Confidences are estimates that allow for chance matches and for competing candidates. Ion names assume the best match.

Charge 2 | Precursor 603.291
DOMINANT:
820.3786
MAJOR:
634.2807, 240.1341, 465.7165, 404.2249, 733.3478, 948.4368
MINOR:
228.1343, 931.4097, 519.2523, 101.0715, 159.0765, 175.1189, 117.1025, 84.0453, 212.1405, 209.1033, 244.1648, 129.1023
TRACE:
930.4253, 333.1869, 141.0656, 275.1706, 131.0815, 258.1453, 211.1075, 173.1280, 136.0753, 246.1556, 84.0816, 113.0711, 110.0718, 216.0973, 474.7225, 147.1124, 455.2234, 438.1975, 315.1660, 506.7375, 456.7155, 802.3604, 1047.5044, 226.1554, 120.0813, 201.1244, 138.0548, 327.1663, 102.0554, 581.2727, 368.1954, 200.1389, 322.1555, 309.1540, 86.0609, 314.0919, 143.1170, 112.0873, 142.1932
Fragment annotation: y1 = 175.1189 | y2 = 246.1556 | y3 = 333.1869 | y4 = 404.2249 | y5 = 519.2523 | y6 = 634.2807 | y7 = 733.3478 | y8 = 820.3786 | y9 = 948.4368 | y9^2+ = 474.7225 | y10 = 1047.5044 | b2 = 159.0765 | b3 = 258.1453 | b8 = 802.3604 | y9-18 = 930.4253 | y9-17 = 931.4097 | y9-18^2+ = 465.7165 | b2-18 = 141.0656 | b3-18 = 240.1341 | b4-18 = 368.1954 | b5-18 = 455.2234 | a2 = 131.0815 | int. TV-28 = 173.1280 | int. VQ-28 = 200.1389 | int. TV = 201.1244 | int. QS = 216.0973 | int. VQ = 228.1343 | int. VQS = 315.1660 | imm Q-17 = 84.0453 | imm Q = 101.0715 | imm R-17 = 112.0873
Top candidate: GTVQSVDDASAR - 99%
Molecular formula: C47H80N16O21
Calculated monoisotopic mass: 1204.5684 Da
Explained intensity: 81%
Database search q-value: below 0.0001
Protein: Isoquinoline 1-oxidoreductase, beta subunit (iorB, Q1DBH1)
Residues: 241-252

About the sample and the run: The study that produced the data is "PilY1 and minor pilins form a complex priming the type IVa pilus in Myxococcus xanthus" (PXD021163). The sample is from Myxococcus xanthus DK 1622. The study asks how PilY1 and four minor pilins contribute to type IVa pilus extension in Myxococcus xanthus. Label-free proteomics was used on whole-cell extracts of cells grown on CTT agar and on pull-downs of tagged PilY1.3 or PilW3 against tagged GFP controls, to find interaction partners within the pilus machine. The sample: strain: DK1622 derivative. Enzyme used for proteolysis: trypsin. Note that the instrument was Q Exactive.